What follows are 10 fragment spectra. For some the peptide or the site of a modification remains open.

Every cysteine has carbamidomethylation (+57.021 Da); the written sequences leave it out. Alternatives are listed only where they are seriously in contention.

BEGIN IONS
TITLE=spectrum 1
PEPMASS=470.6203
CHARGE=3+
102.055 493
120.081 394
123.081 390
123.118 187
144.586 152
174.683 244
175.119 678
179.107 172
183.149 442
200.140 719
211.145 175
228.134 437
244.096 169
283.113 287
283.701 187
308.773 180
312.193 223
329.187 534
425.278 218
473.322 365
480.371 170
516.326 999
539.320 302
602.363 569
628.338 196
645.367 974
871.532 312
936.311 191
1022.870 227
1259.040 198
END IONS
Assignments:
- y4, 516.326
- y5, 645.367
- a2, 200.140
- y1, 175.119
- imm E, 102.055
- int. PI-CO, 183.149
- b2, 228.134
- y7, 871.532
- b5, 539.320
- int. ITP, 312.193
- int. ITPI, 425.278
- y5-NH3, 628.338
- int. PI, 211.145
Leading candidate: NITPILIEGLK[Carbamyl]R
Confidence: probable
Modifications: carbamylation on K11; Calculated mass: 1408.8402 Da; Precursor error: -0.8 ppm

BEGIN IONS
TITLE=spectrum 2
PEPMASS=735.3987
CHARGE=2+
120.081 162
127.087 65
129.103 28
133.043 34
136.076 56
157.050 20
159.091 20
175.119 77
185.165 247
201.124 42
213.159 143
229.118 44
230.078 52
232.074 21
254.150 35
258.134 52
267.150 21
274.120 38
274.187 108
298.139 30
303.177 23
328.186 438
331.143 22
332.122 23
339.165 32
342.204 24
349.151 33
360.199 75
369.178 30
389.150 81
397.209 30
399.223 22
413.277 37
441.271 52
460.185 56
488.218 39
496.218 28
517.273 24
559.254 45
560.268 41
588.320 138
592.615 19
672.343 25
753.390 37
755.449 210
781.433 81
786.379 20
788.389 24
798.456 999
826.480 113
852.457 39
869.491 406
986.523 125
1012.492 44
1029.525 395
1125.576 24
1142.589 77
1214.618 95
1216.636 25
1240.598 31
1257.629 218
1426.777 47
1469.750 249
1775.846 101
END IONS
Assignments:
- y7, 798.456
- b3, 328.186
- y8, 869.491
- y9, 1029.525
- a2, 185.165
- y11, 1257.629
- b2, 213.159
- y5, 588.320
- y7-NH3, 781.433
- int. DLC, 389.150
- y1, 175.119
- y3, 360.199
- int. DLCA, 460.185
- b4, 441.271
- y9-NH3, 1012.492
- int. ID, 229.118
- int. ID-CO, 201.124
- y8-NH3, 852.457
- int. LC, 274.120
- a4, 413.277
- imm C(cam), 133.043
- y11-NH3, 1240.598
- b6, 672.343
- y10-NH3, 1125.576
- int. IDL, 342.204
- y2, 303.177
- int. CA, 232.074
Leading candidate: VIDLCAPIGK[Carbamyl]GQR
Confidence: probable
Modifications: carbamylation on K10; Calculated mass: 1468.7820 Da; Precursor error: +0.6 ppm

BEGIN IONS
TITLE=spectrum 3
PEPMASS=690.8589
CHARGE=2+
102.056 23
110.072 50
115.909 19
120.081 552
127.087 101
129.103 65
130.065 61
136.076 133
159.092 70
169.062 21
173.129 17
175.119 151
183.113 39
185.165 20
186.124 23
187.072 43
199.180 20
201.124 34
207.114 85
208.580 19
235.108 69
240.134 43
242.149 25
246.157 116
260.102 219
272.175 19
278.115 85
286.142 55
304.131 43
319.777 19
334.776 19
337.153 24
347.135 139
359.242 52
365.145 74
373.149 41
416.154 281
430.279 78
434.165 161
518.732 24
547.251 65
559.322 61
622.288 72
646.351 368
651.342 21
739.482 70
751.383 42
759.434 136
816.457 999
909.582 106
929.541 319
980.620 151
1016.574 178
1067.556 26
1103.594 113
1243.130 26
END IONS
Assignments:
- y8, 816.457
- imm F, 120.081
- y6, 646.351
- y9, 929.541
- b2-H2O, 260.102
- y10, 1016.574
- b4-H2O, 434.165
- y1, 175.119
- b3-H2O, 347.135
- y7, 759.434
- y2, 246.157
- y11, 1103.594
- int. FS-CO, 207.114
- b2, 278.115
- y4, 430.279
- b3, 365.145
- b6, 622.288
- int. FS, 235.108
- b5-H2O, 547.251
- y5, 559.322
- y3, 359.242
- int. SL-H2O, 183.113
- int. SL, 201.124
- a3, 337.153
- imm E, 102.056
- int. SL-CO, 173.129
Leading candidate: [Carbamyl]-SFSSLGLSEALAR
Confidence: probable
Modifications: carbamylation on the N-terminus; Calculated mass: 1379.7045 Da; Precursor error: -0.9 ppm

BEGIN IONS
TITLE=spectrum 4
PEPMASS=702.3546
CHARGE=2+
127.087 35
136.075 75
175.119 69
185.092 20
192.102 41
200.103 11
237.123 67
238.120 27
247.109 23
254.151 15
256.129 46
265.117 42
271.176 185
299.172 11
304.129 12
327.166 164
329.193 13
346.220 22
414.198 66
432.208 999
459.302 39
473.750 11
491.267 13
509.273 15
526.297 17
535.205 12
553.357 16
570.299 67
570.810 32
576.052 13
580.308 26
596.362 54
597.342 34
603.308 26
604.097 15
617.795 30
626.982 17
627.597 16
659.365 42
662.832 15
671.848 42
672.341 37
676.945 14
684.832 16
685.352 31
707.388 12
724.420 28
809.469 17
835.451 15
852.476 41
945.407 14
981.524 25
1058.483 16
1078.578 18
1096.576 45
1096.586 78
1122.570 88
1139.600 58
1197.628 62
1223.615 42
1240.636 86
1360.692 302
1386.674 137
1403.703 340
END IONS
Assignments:
- prec, 1403.703
- y9-NH3, 1122.570
- y10, 1240.636
- imm Y, 136.075
- y1, 175.119
- a2, 237.123
- y9 2+, 570.299
- y9, 1139.600
- y4, 596.362
- y10-NH3, 1223.615
- b2, 265.117
- y6, 852.476
- y3, 459.302
- y5, 724.420
- y7, 981.524
- b2-H2O, 247.109
- y2, 346.220
- b9, 1058.483
- y6-NH3, 835.451
- b8, 945.407
- y7 2+, 491.267
- y2-NH3, 329.193
- y5-NH3, 707.388
- b3-H2O, 304.129
Leading candidate: YTGTEQQHLK[Carbamyl]R
Confidence: probable
Modifications: carbamylation on K10; Calculated mass: 1402.6953 Da; Precursor error: -0.5 ppm

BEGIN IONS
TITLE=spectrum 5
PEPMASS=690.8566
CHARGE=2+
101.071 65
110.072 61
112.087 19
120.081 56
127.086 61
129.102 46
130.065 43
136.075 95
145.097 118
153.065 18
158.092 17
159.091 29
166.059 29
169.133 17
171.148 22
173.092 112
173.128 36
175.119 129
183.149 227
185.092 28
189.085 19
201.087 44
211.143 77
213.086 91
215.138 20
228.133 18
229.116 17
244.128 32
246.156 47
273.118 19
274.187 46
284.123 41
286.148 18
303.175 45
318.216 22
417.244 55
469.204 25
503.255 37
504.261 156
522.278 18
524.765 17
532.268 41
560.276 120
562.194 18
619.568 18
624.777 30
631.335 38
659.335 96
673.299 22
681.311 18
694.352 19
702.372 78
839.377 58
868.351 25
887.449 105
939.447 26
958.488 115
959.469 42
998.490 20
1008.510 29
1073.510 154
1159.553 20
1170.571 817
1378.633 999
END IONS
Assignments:
- y11, 1170.571
- a2, 183.149
- y10, 1073.510
- y1, 175.119
- y9, 958.488
- y8, 887.449
- y6, 702.372
- b2, 211.143
- imm Q, 101.071
- y3, 417.244
- int. PDA, 284.123
- y4, 532.268
- y5, 631.335
- int. PDAGQ, 469.204
- imm R-NH3, 112.087
- y2-H2O, 286.148
- y1-NH3, 158.092
Leading candidate: PLPDAGQAVDLER
Confidence: confident
Modifications: none; Calculated mass: 1379.7045 Da; Precursor error: -4.2 ppm

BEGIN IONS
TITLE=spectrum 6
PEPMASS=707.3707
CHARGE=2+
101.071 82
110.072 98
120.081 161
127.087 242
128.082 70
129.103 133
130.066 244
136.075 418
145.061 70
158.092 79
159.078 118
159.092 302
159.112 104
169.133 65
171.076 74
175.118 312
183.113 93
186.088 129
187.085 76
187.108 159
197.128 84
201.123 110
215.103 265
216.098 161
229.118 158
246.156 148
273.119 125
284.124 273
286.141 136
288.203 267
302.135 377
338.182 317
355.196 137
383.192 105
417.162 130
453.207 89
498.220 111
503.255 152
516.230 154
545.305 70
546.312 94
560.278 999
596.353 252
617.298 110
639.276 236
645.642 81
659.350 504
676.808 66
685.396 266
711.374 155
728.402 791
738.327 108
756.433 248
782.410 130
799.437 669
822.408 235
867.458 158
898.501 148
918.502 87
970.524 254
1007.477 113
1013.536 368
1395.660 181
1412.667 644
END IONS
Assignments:
- y6, 728.402
- y7, 799.437
- b3, 302.135
- y9, 1013.536
- y1, 175.118
- b3-H2O, 284.124
- y2, 288.203
- b2, 215.103
- b9-H2O, 822.408
- a2, 187.108
- y6-NH3, 711.374
- b5, 516.230
- y8, 898.501
- int. DVA, 286.141
- y7-NH3, 782.410
- int. DSVD, 417.162
- b5-H2O, 498.220
- b4-H2O, 383.192
- y1-NH3, 158.092
Leading candidate: VDSVDVAPGK[Carbamyl]DLR
Confidence: probable
Modifications: carbamylation on K10; Calculated mass: 1412.7260 Da; Precursor error: +0.6 ppm

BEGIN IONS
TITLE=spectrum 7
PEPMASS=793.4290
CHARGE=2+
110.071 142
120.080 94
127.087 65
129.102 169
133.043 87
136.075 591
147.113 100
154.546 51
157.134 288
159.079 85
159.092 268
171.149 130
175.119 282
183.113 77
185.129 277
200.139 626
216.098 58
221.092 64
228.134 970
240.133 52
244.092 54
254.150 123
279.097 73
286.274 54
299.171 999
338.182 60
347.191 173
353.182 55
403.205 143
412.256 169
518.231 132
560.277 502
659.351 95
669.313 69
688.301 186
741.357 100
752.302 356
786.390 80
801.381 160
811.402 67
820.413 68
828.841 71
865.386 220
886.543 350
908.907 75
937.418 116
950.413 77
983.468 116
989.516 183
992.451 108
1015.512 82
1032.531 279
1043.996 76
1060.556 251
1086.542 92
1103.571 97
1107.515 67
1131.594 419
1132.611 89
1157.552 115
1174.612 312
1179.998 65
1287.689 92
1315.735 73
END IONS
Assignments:
- b3, 299.171
- b2, 228.134
- a2, 200.139
- y12, 1174.612
- y10, 1032.531
- y3, 347.191
- b4, 412.256
- y1-H2O, 129.102
- y1, 147.113
- y11, 1103.571
- y11-NH3, 1086.542
- y13, 1287.689
- y10-NH3, 1015.512
- int. AGD, 244.092
Leading candidate: NIAIAAGDSAK[Carbamyl]AIAEK
Confidence: possible

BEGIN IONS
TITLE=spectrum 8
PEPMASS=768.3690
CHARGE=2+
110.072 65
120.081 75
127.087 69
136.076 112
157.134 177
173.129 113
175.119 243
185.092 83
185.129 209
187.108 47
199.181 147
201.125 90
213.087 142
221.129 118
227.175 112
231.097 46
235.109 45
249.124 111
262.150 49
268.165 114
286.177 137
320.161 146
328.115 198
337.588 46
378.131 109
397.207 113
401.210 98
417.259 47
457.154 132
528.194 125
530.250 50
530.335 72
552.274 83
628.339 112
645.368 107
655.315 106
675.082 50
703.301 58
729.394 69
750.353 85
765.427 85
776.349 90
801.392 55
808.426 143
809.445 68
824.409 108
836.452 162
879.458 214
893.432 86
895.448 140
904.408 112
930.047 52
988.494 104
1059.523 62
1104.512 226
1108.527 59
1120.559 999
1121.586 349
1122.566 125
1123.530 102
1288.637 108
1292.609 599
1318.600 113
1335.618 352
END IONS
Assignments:
- y11, 1335.618
- y1, 175.119
- y7, 879.458
- int. PDD, 328.115
- y6, 808.426
- int. PDDE, 457.154
- int. PDDEA, 528.194
- y11-NH3, 1318.600
- a2, 173.129
- y5-NH3, 628.339
- imm Y, 136.076
- y5, 645.368
- y9, 1123.530
- b2, 201.125
- y4, 530.335
- y12-NH3 2+, 703.301
- y3, 417.259
Leading candidate: LSPDDEAYDIAK[Carbamyl]R
Confidence: probable
Modifications: carbamylation on K12; Calculated mass: 1534.7264 Da; Precursor error: -1.9 ppm

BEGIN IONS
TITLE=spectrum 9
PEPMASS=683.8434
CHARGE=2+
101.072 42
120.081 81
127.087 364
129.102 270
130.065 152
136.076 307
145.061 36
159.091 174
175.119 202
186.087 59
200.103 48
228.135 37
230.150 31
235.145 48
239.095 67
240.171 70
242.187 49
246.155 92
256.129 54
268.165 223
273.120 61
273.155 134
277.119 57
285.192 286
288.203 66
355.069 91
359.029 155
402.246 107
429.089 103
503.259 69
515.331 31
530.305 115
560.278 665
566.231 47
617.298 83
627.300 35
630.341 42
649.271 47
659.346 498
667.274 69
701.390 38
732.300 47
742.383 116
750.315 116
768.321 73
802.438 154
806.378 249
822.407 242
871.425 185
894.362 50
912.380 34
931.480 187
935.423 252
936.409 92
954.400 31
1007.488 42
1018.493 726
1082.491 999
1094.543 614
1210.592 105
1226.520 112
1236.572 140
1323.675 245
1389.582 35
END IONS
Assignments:
- y8, 1082.491
- y8-CH4SO, 1018.493
- y5, 659.346
- b2, 285.192
- y7, 935.423
- y6, 806.378
- b2-NH3, 268.165
- y1, 175.119
- y7-CH4SO, 871.425
- y9-NH3, 1236.572
- y6-CH4SO, 742.383
- y4, 530.305
- y3, 402.246
- imm F, 120.081
- y2, 288.203
- imm Q, 101.072
- y9 2+, 627.300
Leading candidate: IK[Carbamyl]FEM[Oxidation]EQNLR
Confidence: probable
Modifications: carbamylation on K2 and oxidation on M5; Calculated mass: 1365.6711 Da; Precursor error: +0.8 ppm

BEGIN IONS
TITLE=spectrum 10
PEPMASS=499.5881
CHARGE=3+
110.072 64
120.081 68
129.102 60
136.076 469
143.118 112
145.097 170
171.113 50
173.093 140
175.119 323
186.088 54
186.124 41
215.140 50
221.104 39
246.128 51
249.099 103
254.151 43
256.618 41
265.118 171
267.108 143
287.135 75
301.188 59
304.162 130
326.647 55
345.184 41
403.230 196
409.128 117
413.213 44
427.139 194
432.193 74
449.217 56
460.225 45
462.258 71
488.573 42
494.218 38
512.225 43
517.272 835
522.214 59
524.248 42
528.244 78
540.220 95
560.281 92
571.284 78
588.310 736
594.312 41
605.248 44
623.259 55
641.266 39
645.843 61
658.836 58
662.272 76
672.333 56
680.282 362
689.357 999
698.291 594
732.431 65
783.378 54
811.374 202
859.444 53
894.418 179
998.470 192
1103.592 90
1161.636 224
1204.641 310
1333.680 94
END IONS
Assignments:
- imm Y, 136.076
- y1, 175.119
- y9, 1161.636
- imm F, 120.081
- y10 2+, 645.843
- b7-NH3 2+, 460.225
- b8-H2O 2+, 524.248
Leading candidate: [Carbamyl]-YETFVRPEEKR
Confidence: unlikely
Lower-ranked matches: YETFVRPEEK[Carbamyl]R (unlikely)
The doubt is over which residue is modified.

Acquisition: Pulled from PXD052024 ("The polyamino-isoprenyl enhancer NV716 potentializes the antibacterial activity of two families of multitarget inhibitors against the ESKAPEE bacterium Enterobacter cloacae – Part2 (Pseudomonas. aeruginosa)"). The sample was taken from Pseudomonas aeruginosa BWHPSA046. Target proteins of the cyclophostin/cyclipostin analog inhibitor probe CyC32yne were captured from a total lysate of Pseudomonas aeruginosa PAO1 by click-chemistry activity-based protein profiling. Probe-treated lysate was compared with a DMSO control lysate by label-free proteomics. Lysate (1 mg/mL) incubated with CyC32yne 200 µM or DMSO overnight; click reaction with desthiobiotin-PEG3-azide; acetone precipitation; streptavidin enrichment; in-gel trypsin digestion; nanoLC-MS/MS on Q Exactive Plus (HCD). enzyme=trypsin. Instrument: Q Exactive Plus. These are deconvoluted peaks, so an ion of higher charge, the precursor included, can appear at its 1+ m/z.